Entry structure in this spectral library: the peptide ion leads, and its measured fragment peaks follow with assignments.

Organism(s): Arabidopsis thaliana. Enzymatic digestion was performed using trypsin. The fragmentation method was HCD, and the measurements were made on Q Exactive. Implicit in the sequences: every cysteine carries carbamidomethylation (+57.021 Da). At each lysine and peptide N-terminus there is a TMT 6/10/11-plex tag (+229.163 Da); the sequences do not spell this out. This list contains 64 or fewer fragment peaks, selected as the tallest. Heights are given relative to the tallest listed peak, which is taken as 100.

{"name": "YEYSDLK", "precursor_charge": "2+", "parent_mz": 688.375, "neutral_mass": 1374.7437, "m_z": [110.0704, 120.0801, 136.0756, 173.1499, 175.1194, 176.1585, 188.1583, 226.7030, 226.7348, 230.1689, 248.1793, 343.2517, 365.2355, 376.2722, 393.2350, 458.2784, 489.3540, 494.2810, 522.2751, 604.3852, 679.3717, 685.3426, 691.4095, 814.4473, 854.4827, 887.3885, 888.4048, 983.5162, 1157.0670, 1166.4340, 1217.6379, 1218.6255, 1219.6154, 1220.6422, 1221.6379], "I": [30, 9, 16, 8, 10, 7, 7, 25, 34, 100, 29, 6, 13, 29, 14, 10, 41, 12, 22, 10, 8, 9, 11, 8, 11, 37, 9, 13, 6, 6, 20, 30, 31, 20, 24], "annotation": ["", "", "Y immonium", "", "", "", "", "", "", "intact tag", "", "", "a1", "y1", "b1", "", "y2", "a2", "b2", "y3", "precursor-H2O++", "b3", "y4", "", "y5", "b5", "b5 M+1", "y6", "", "", "", "", "", "", ""]}
Est. probability: 99%

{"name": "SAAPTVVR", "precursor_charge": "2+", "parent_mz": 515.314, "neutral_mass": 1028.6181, "m_z": [110.0707, 112.0864, 115.0859, 116.0699, 142.0964, 158.0917, 175.1179, 175.1555, 176.1591, 181.0966, 188.1585, 199.1073, 226.7021, 226.7341, 230.1688, 248.1790, 257.1596, 280.1635, 288.2015, 298.1751, 306.1870, 317.2001, 320.1865, 329.1908, 356.2267, 360.2415, 369.7194, 376.2735, 388.2373, 397.2424, 431.2795, 457.2915, 458.2765, 459.2738, 487.3061, 489.3556, 493.3015, 494.3079, 506.3091, 507.2953, 554.3264, 571.3530, 613.3488, 629.3803, 639.3637, 642.3889, 657.3735, 700.4160, 712.4135, 713.4249, 726.3964, 728.4461, 738.4326, 743.4282, 756.4419, 800.4581, 828.4764, 830.4832, 854.4785, 855.4890, 857.4797, 871.4968, 872.4956, 875.5038], "I": [34, 12, 9, 10, 11, 19, 100, 5, 5, 5, 9, 5, 5, 7, 67, 36, 15, 6, 38, 7, 7, 14, 5, 5, 5, 6, 5, 12, 20, 5, 6, 5, 6, 56, 7, 5, 8, 12, 9, 5, 11, 15, 8, 6, 22, 9, 56, 15, 6, 17, 10, 16, 8, 9, 40, 25, 5, 6, 8, 20, 7, 35, 85, 42], "annotation": ["", "R-NH3 immonium", "", "", "", "y1-NH3", "y1", "", "", "internal PT-H2O", "", "internal PT", "", "", "intact tag", "", "y2-NH3", "internal PTV-H2O", "", "internal PTV", "", "b1", "", "", "y3-NH3", "a2", "", "", "b2", "internal PTVV", "a3", "", "", "b3", "", "", "", "", "precursor-H2O++", "", "y5-NH3", "y5", "", "a5", "b5-H2O", "y6", "b5", "", "", "y7", "", "a6", "b6-H2O", "", "b6", "", "", "", "", "", "", "", "", ""]}
Est. probability: 99%